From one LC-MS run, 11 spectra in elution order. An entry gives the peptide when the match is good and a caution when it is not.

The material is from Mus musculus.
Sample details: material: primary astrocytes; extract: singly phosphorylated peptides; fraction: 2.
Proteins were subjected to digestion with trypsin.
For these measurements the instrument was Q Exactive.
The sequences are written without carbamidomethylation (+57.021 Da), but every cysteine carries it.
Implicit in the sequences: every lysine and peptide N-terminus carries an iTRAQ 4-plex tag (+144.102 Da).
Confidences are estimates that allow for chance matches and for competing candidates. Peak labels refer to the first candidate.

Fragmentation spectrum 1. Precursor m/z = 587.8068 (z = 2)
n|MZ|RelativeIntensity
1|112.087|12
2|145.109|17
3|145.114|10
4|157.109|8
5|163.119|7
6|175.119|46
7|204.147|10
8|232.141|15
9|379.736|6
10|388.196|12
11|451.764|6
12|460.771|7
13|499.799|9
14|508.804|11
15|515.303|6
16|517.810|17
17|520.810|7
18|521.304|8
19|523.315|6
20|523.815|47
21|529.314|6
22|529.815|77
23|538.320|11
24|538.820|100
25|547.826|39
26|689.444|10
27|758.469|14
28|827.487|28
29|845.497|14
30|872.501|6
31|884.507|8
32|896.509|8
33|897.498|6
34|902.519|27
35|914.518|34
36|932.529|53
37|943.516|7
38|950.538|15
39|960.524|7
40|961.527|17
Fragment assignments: 175.119 is y1 +R, 689.444 is y4 +LKE, 232.141 is b1 +S, 157.109 is y1-H2O, 758.469 is y5-H3PO4, 379.736 is y5-H3PO4(2+), 845.497 is y6-H3PO4, 388.196 is b3-H3PO4, 902.519 is b6-H3PO4, 451.764 is b6-H3PO4(2+), 204.147 is a1, 538.820 is parent-H3PO4(2+), 112.087 is imm(R-NH3), 145.109 is cleaved tag
Match: SSS(ph)LKER
How sure: highly likely
Close rivals: -

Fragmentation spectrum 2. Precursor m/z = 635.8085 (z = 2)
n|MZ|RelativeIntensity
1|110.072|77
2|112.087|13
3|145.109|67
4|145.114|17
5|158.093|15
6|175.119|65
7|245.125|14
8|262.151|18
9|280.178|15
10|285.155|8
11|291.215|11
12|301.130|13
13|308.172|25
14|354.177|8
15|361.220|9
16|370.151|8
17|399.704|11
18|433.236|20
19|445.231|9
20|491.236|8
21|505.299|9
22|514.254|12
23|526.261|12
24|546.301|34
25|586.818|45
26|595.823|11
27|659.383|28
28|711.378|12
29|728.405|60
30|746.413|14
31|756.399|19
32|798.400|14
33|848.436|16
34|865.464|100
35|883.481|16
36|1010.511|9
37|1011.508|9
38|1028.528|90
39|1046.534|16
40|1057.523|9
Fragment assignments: 175.119 is y1 +R, 262.151 is y2 +S, 546.301 is y5 +GNI, 659.383 is y6 +L, 308.172 is b1 +Y, 445.231 is b2 +H, 158.093 is y1-NH3, 245.125 is y2-NH3, 728.405 is y7-H3PO4, 865.464 is y8-H3PO4, 433.236 is y8-H3PO4(2+), 514.254 is b3-H3PO4, 798.400 is b6-H3PO4, 399.704 is b6-H3PO4(2+), 280.178 is a1, 586.818 is parent-H3PO4(2+), 285.155 is int. LGN, 110.072 is imm(H), 112.087 is imm(R-NH3), 145.109 is cleaved tag
Match: YHS(ph)LGNISR
How sure: almost certain
Close rivals: -

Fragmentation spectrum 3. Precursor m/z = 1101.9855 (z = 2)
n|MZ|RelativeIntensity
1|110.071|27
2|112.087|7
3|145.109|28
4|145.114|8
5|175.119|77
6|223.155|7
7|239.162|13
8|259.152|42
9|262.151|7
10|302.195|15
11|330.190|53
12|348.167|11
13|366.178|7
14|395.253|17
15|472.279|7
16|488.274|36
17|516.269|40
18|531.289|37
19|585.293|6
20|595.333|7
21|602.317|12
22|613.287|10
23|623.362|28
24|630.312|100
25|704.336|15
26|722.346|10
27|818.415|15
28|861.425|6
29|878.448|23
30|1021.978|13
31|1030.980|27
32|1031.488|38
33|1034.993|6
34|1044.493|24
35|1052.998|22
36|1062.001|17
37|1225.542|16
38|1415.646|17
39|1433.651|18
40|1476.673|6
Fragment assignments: 175.119 is y1 +R, 595.333 is y4 +TYR, 878.448 is y7 +PGE, 259.152 is b1 +N, 330.190 is b2 +A, 516.269 is b3 +W, 630.312 is b4 +N, 861.425 is y7-NH3, 613.287 is b4-NH3, 302.195 is a2, 488.274 is a3, 602.317 is a4, 1052.998 is parent-H3PO4(2+), 704.336 is int. PGETYR, 112.087 is imm(R-NH3), 145.109 is cleaved tag
Match: NAWNPSGEGTS(ph)PGETYRR
How sure: more likely than not
Close rivals: NAWNPS(ph)GEGTSPGETYRR - less likely; NAWNPSGEGT(ph)SPGETYRR - less likely

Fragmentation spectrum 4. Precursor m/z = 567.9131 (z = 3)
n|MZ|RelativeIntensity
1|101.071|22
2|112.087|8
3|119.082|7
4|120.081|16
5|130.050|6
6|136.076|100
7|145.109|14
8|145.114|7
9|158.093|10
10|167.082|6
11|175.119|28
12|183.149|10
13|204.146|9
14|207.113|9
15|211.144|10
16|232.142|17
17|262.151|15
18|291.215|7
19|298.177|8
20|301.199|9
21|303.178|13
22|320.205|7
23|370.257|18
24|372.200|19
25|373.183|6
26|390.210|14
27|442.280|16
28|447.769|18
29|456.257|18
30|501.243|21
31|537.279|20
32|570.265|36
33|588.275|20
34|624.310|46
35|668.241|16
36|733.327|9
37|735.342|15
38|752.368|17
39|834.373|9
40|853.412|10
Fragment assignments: 175.119 is y1 +R, 262.151 is y2 +S, 390.210 is y3 +Q, 537.279 is y4 +F, 624.310 is y5 +S, 752.368 is y6 +Q, 853.412 is y7 +T, 232.142 is b1 +S, 303.178 is b2 +A, 158.093 is y1-NH3, 373.183 is y3-NH3, 735.342 is y6-NH3, 372.200 is b3-H3PO4, 501.243 is b4-H3PO4, 588.275 is b5-H3PO4, 668.241 is b5-H2O, 204.146 is a1, 101.071 is imm(Q), 112.087 is imm(R-NH3), 120.081 is imm(F), 136.076 is imm(Y), 145.109 is cleaved tag
Match: SAS(ph)ESYTQSFQSR
How sure: almost certain
Close rivals: -

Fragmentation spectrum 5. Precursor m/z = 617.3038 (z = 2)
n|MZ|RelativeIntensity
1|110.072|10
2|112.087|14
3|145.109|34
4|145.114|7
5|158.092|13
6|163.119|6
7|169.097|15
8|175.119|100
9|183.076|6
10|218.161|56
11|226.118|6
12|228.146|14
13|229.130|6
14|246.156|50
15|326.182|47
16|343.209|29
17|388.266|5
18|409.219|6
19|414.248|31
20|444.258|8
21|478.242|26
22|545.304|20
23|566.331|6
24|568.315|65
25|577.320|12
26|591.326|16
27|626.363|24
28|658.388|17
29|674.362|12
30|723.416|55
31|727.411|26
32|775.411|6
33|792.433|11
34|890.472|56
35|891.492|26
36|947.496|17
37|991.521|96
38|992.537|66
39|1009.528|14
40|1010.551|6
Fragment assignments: 175.119 is y1 +R, 343.209 is y3 +PA, 444.258 is y4 +T, 545.304 is y5 +T, 658.388 is y6 +L, 246.156 is b1 +T, 409.219 is b2 +Y, 158.092 is y1-NH3, 228.146 is y2-H2O, 229.130 is y2-NH3, 326.182 is y3-NH3, 727.411 is y7-H3PO4, 478.242 is b3-H3PO4, 591.326 is b4-H3PO4, 890.472 is b7-H3PO4, 218.161 is a1, 568.315 is parent-H3PO4(2+), 169.097 is int. PA, 112.087 is imm(R-NH3), 145.109 is cleaved tag
Match: TYS(ph)LTTPAR
How sure: almost certain
Close rivals: -

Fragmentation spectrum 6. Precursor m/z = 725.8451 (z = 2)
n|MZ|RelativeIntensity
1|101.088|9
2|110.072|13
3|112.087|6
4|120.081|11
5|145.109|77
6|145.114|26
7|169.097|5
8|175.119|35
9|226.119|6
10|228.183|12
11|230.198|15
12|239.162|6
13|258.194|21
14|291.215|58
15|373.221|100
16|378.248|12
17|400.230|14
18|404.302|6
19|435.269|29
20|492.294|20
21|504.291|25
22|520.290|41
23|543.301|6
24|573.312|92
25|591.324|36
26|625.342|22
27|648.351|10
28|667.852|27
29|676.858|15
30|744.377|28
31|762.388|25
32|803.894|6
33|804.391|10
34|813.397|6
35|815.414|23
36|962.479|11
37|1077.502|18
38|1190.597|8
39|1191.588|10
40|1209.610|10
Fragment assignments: 291.215 is y1 +K, 378.248 is y2 +S, 435.269 is y3 +G, 258.194 is b1 +L, 373.221 is b2 +D, 520.290 is b3 +F, 591.324 is b4 +A, 648.351 is b5 +G, 762.388 is b6 +N, 504.291 is y4-H3PO4, 573.312 is b4-H2O, 744.377 is b6-H2O, 230.198 is a1, 492.294 is a3, 676.858 is parent-H3PO4(2+), 120.081 is imm(F), 145.109 is cleaved tag
Match: LDFAGNSS(ph)GSK
How sure: highly likely
Close rivals: LDFAGNS(ph)SGSK - less likely

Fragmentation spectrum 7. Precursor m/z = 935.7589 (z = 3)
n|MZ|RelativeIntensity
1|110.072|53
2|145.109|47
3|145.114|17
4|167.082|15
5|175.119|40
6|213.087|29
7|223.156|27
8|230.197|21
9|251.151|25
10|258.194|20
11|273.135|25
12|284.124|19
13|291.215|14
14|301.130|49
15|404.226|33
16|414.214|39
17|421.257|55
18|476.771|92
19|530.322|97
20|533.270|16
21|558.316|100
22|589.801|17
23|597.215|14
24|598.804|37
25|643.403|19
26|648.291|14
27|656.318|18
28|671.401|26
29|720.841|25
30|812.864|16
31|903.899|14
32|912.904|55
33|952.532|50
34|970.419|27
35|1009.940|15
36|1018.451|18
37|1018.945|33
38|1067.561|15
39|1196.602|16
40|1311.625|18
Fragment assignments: 175.119 is y1 +R, 404.226 is y3 +QT, 533.270 is y4 +E, 952.532 is y6 +FK, 476.771 is y6(2+), 1067.561 is y7 +D, 1196.602 is y8 +E, 598.804 is y8(2+), 1311.625 is y9 +D, 656.318 is y9(2+), 720.841 is y10(2+) +E, 258.194 is b1 +I, 421.257 is b2 +Y, 558.316 is b3 +H, 671.401 is b4 +L, 589.801 is y8-H2O(2+), 812.864 is y12-H3PO4(2+), 912.904 is y14-H3PO4(2+), 970.419 is y15-H3PO4(2+), 1018.945 is y16-H3PO4(2+), 230.197 is a1, 530.322 is a3, 643.403 is a4, 213.087 is int. PD, 223.156 is int. HL-CO, 251.151 is int. HL, 273.135 is int. YH-CO, 284.124 is int. PDA, 301.130 is int. YH, 414.214 is int. YHL, 110.072 is imm(H), 145.109 is cleaved tag
Match: IYHLPDAES(ph)DEDEDFKEQTR
How sure: almost certain
Close rivals: -

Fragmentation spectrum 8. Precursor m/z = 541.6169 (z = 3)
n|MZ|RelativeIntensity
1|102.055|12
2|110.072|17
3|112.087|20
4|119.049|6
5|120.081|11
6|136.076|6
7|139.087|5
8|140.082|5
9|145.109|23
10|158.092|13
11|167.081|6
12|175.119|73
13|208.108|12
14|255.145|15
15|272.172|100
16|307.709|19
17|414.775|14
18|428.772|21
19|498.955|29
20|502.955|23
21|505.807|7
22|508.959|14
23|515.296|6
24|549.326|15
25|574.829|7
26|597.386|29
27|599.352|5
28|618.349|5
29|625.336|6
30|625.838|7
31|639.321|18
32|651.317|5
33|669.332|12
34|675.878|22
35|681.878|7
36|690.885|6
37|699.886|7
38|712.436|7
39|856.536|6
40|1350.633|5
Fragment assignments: 175.119 is y1 +R, 272.172 is y2 +P, 307.709 is b4(2+), 856.536 is b6 +IE, 428.772 is b6(2+), 505.807 is b8(2+) +PG, 549.326 is b9(2+) +S, 158.092 is y1-NH3, 255.145 is y2-NH3, 669.332 is y7-H3PO4, 597.386 is b4-NH3, 675.878 is b12-H3PO4(2+), 508.959 is parent-H3PO4(3+), 102.055 is imm(E), 112.087 is imm(R-NH3), 145.109 is cleaved tag
Match: LSLRIEPGSSS(ph)PR
How sure: highly likely
Close rivals: LSLRIEPGSS(ph)SPR - less likely

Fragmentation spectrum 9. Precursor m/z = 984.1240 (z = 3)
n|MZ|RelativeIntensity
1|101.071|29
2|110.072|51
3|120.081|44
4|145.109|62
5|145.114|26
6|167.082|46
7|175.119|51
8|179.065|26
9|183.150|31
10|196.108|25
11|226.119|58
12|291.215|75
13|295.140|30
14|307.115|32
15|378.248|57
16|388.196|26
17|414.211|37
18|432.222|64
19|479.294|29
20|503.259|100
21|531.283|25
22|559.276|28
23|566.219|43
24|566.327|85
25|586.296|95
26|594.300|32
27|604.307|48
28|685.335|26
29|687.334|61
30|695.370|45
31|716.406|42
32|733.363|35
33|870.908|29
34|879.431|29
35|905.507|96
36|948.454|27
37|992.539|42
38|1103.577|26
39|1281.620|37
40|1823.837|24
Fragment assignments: 291.215 is y1 +K, 378.248 is y2 +S, 479.294 is y3 +T, 566.327 is y4 +S, 695.370 is y5 +E, 905.507 is y7 +PL, 992.539 is y8 +S, 432.222 is b3 +DTA, 503.259 is b4 +A, 604.307 is b5 +T, 879.431 is b7 +FQ, 1103.577 is y9-NH3, 414.211 is b3-H2O, 586.296 is b5-H2O, 733.363 is b6-H2O, 948.454 is b8-H2O, 226.119 is int. PQ, 101.071 is imm(Q), 120.081 is imm(F), 145.109 is cleaved tag
Match: DTAATFQSVDGS(ph)PQAEQSPLESTSK selected as M+1
How sure: highly likely
Close rivals: -

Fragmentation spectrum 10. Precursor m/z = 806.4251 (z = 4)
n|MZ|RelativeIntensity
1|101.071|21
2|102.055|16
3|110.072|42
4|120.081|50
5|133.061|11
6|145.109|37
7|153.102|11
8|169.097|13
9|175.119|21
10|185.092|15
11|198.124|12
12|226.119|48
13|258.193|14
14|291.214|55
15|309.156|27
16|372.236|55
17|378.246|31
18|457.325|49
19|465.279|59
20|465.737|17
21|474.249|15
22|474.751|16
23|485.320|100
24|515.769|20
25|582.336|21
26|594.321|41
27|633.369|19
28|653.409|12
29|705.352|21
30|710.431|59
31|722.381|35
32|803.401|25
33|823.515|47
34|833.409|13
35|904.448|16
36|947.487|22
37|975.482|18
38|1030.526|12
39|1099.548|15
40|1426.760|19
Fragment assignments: 291.214 is y1 +K, 378.246 is y2 +S, 465.279 is y3 +S, 594.321 is y4 +E, 722.381 is y5 +Q, 947.487 is y7 +PQ, 474.249 is y7(2+), 258.193 is b1 +I, 372.236 is b2 +N, 485.320 is b3 +L, 653.409 is b5 +PA, 710.431 is b6 +G, 823.515 is b7 +I, 705.352 is y5-NH3, 833.409 is y6-NH3, 465.737 is y7-NH3(2+), 1030.526 is y8-H3PO4, 515.769 is y8-H3PO4(2+), 457.325 is a3, 169.097 is int. PA, 185.092 is int. PS, 198.124 is int. PQ-CO, 226.119 is int. PQ, 101.071 is imm(Q), 102.055 is imm(E), 145.109 is cleaved tag, 474.751 is y7(2+) 13C
Match: INLPAGILATGEKQTDPST(ph)PQQESSK
How sure: highly likely
Close rivals: -

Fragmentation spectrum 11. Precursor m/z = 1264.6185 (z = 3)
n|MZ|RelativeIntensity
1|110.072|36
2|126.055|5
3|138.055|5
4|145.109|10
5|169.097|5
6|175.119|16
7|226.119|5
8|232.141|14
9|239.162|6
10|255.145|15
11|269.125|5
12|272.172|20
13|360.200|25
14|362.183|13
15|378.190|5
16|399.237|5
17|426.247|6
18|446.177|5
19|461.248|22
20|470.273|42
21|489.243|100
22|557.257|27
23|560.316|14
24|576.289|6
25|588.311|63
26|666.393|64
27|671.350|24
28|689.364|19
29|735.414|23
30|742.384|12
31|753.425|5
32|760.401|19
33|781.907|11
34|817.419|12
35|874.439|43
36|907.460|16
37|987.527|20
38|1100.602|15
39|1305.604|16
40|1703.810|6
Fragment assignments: 175.119 is y1 +R, 272.172 is y2 +P, 470.273 is y4 +PT, 666.393 is y6 +PV, 232.141 is b1 +S, 360.200 is b2 +Q, 489.243 is b3 +E, 588.311 is b4 +V, 689.364 is b5 +T, 760.401 is b6 +A, 817.419 is b7 +G, 874.439 is b8 +G, 987.527 is b9 +I, 1100.602 is b10 +L, 781.907 is b15(2+), 255.145 is y2-NH3, 735.414 is y7-H3PO4, 907.460 is y9-H3PO4, 1305.604 is y13-H3PO4, 1703.810 is y17-H3PO4, 671.350 is b5-H2O, 742.384 is b6-H2O, 461.248 is a3, 560.316 is a4, 269.125 is int. PGN, 110.072 is imm(H), 145.109 is cleaved tag
Match: SQEVTAGGILGPGNHLLDSPSLTPGEDGDS(ph)PVPTPR
How sure: almost certain
Close rivals: -